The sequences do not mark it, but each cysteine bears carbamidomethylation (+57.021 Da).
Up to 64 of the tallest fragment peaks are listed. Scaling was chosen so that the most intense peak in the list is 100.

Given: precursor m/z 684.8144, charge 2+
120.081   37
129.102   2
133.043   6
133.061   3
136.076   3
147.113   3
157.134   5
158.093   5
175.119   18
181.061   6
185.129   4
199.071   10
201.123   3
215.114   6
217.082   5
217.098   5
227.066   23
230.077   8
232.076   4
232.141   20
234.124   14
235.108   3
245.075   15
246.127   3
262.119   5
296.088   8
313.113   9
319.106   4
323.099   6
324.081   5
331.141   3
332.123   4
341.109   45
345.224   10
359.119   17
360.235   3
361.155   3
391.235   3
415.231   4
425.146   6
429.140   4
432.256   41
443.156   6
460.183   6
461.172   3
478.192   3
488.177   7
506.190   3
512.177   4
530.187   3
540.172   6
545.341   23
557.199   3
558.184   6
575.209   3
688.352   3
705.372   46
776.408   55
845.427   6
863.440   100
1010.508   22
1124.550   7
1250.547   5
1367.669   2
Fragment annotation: y(8)+ = 863.440; y(7)+ = 776.408; y(6)+ = 705.372; b(3)-H2O+ = 341.109; y(4)+ = 432.256; immonium F = 120.081; b(2)-H2O+ = 227.066; y(5)+ = 545.341; y(9)+ = 1010.508; y(2)+ = 232.141; y(1)+ = 175.119; b(3)+ = 359.119; b(2)+ = 245.075; internal NF-CO = 234.124; y(3)+ = 345.224; internal DN = 230.077; b(4)-H2O+ = 488.177; y(10)+ = 1124.550; y(2)-NH3+ = 215.114; y(8)-H2O+ = 845.427; immonium C(cam) = 133.043; internal NF = 262.119; y(1)-NH3+ = 158.093; internal FS-H2O = 217.098; a(2)+ = 217.082; internal SAC = 319.106; y(4)-NH3+ = 415.231; internal AC = 232.076; internal IS = 201.123; a(4)+ = 478.192; internal CIS = 361.155; internal FS = 235.108; b(5)-H2O+ = 575.209; b(4)+ = 506.190
Peptide candidates:
1) EDNFSACISLGR - near certain
Mods: only the fixed ones | Error: +0.2 ppm | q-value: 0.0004 | Precursor neutral mass: 1367.614 Da | Residues whose order the peaks leave open: E1-D2

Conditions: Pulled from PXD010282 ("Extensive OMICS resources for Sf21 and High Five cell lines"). Species in the dataset: Spodoptera frugiperda and Trichoplusia ni. The sample: strain: Sf21; material: cells; extract: tryptic peptides, high pH reversed-phase prefractionated; method: MaxQuant Andromeda peak list, HCD FTMS. The proteins were cleaved with trypsin. Processing: isotope clusters collapsed and converted to charge 1; other peaks left as measured.